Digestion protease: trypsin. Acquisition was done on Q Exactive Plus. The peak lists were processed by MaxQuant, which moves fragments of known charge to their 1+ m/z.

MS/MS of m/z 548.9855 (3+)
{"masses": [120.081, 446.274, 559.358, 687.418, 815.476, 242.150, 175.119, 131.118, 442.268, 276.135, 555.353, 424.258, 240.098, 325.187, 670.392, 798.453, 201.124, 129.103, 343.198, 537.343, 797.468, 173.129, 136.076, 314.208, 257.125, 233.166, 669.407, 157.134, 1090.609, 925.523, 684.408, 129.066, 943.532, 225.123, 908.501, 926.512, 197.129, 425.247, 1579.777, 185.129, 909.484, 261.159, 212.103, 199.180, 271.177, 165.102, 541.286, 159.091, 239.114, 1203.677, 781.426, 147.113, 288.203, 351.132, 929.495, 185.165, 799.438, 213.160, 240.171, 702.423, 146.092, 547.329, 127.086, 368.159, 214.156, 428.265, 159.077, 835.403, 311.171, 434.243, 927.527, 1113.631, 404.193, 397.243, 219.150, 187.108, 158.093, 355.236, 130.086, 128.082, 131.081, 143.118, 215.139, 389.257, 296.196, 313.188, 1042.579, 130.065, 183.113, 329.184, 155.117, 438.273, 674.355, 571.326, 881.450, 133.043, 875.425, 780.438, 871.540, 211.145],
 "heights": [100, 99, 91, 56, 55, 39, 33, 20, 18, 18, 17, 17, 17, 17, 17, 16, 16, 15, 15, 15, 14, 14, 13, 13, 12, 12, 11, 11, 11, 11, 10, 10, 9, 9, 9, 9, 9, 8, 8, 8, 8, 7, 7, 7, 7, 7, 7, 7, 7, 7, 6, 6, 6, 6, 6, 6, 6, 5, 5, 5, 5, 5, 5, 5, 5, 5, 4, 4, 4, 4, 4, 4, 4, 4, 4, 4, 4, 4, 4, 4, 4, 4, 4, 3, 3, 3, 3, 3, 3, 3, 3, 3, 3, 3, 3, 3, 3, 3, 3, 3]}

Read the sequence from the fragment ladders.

The neutral mass calculated from the precursor m/z 548.9855 and charge 3+ is 1643.935 Da.

y ladder, starting at 19.018 for water plus a proton, read from the C-terminus:
y1 175.119: +156.101 = R
y2 288.203: +113.084 = L/I
y3 389.257: +101.054 = T
y4 446.274: +57.017 = G
y5 559.358: +113.084 = L/I
y6 687.418: +128.060 = Q
y7 815.476: +128.058 = Q
y8 943.532: +128.056 = Q
y9 1090.609: +147.077 = F
y10 1203.677: +113.068 = L/I
Between the last y ion and the whole peptide (MH+): 441.26 = a gap, left open

b series, read from the N-terminus, starting from a proton (1.007):
b2 242.150: +241.143 = a gap, perhaps L/I + Q
b3 343.198: +101.048 = T
b4 442.268: +99.070 = V
b5 555.353: +113.085 = L/I
b6 702.423: +147.070 = F

These singly charged ions give only part of the sequence: [241.143 Da]TVLFQQQLGTLR. L = Leu or Ile.

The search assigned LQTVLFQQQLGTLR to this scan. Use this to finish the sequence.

The gap of 241.143 is LQ, calculated 241.143.
The whole peptide comes to 1643.936 Da, against 1643.935 measured.

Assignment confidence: firm, 99%
Interpreted peaks:
ion	m/z
imm. F	120.081
internal GT-28	131.081
y1-17	158.093
internal GT	159.077
internal TV-28	173.129
y1	175.119
internal TV-18	183.113
internal VL-28	185.165
internal TL-18	197.129
internal TV	201.124
internal VL	213.160
a2	214.156
internal TL	215.139
b2-17	225.123
internal LF-28	233.166
b2	242.150
internal QQ	257.125
internal LF	261.159
y2-17	271.177
internal FQ	276.135
y2	288.203
internal TVL-18	296.196
internal QTV-18	311.171
internal TVL	314.208
b3-18	325.187
internal QTV	329.184
b3	343.198
y3	389.257
internal FQQ	404.193
b4-18	424.258
b4-17	425.247
y4-18	428.265
b4	442.268
y4	446.274
b5-18	537.343
b5	555.353
y5	559.358
y6-18	669.407
y6-17	670.392
b6-18	684.408
y6	687.418
b6	702.423
y7-18	797.468
y7-17	798.453
y7	815.476
y8-18	925.523
y8-17	926.512
y8	943.532
y9	1090.609
y10	1203.677